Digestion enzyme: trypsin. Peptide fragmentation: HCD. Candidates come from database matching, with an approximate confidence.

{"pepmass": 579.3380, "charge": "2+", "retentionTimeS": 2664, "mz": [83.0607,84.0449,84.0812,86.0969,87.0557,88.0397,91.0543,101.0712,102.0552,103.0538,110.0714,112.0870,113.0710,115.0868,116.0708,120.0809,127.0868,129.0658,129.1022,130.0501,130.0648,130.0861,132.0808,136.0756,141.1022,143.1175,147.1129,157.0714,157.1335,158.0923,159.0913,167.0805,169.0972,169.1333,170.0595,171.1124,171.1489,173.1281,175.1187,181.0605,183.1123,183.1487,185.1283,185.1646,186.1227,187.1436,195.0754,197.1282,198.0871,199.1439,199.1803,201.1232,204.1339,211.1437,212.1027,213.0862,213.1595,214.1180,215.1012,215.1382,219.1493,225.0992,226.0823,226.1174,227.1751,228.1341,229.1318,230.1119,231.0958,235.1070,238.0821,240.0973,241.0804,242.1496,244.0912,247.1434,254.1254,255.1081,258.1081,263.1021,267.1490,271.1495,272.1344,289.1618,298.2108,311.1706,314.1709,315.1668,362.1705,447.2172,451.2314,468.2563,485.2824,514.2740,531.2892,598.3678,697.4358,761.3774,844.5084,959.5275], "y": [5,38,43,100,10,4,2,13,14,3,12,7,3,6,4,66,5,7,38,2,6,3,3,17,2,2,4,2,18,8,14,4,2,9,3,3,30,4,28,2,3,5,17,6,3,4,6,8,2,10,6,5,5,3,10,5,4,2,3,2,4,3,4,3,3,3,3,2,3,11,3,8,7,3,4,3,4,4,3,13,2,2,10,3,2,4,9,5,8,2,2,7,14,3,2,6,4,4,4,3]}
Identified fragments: 86.0969 imm L/I | 87.0557 imm N | 88.0397 imm D | 112.0870 imm R-NH3 | 120.0809 imm F | 158.0923 y1-NH3 | 171.1489 a2 | 175.1187 y1 | 199.1439 b2 | 271.1495 y2-H2O | 272.1344 y2-NH3 | 289.1618 y2 | 311.1706 PVN internal | 314.1709 b3 | 362.1705 VDF internal | 468.2563 y4-NH3 | 485.2824 y4 | 598.3678 y5 | 697.4358 y6 | 844.5084 y7 | 959.5275 y8
Best candidate: VVDFVIPVNR
Confidence: very high
Other candidates: nothing close
Formula: C54H88N14O14; Mass error: +0.9 ppm; Intensity explained: 40%; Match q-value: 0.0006; Neutral mass: 1156.661 Da